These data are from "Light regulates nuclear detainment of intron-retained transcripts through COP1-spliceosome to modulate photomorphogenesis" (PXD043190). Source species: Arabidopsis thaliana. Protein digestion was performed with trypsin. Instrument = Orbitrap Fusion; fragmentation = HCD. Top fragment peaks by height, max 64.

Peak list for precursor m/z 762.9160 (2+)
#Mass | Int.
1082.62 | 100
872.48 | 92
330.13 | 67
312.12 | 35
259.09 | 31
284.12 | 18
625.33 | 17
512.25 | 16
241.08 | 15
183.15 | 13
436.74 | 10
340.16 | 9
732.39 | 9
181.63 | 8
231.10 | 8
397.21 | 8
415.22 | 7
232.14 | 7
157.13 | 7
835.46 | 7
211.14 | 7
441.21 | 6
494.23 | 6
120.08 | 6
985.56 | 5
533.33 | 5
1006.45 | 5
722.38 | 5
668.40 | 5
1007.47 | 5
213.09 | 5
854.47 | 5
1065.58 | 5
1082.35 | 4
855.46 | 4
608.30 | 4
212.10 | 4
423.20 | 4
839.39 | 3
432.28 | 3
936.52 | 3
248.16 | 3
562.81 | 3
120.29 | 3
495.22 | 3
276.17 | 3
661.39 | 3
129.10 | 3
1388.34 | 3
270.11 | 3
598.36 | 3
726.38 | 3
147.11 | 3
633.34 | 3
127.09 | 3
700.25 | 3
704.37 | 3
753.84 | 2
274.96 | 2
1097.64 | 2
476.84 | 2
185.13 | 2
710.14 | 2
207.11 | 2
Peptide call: EEAIPIPNQTAITK
Conf.: 99%
Other possibilities: nothing close
Modified residues: none | Calculated monoisotopic mass: 1523.8195 Da | Share of listed intensity explained: 75% | Order not fixed by the main ion series: P7-Q9, A11-I12
Assignments: y1-H2O at 129.10, y1 at 147.11, internal AI-CO at 157.13, internal IP-CO at 183.15, internal AI at 185.13, internal IP at 211.14, internal PN at 212.10, a2 at 231.10, b2-H2O at 241.08, y2 at 248.16, b2 at 259.09, b3-H2O at 312.12, b3 at 330.13, internal PNQ at 340.16, y4 at 432.28, y8++ at 436.74, internal PNQT at 441.21, internal PNQTA at 512.25, y5 at 533.33, y11++ at 598.36, internal PNQTAI at 625.33, b7-H2O at 732.39, y8-H2O at 854.47, y8-NH3 at 855.46, y8 at 872.48, y9 at 985.56, y10-NH3 at 1065.58, y10 at 1082.62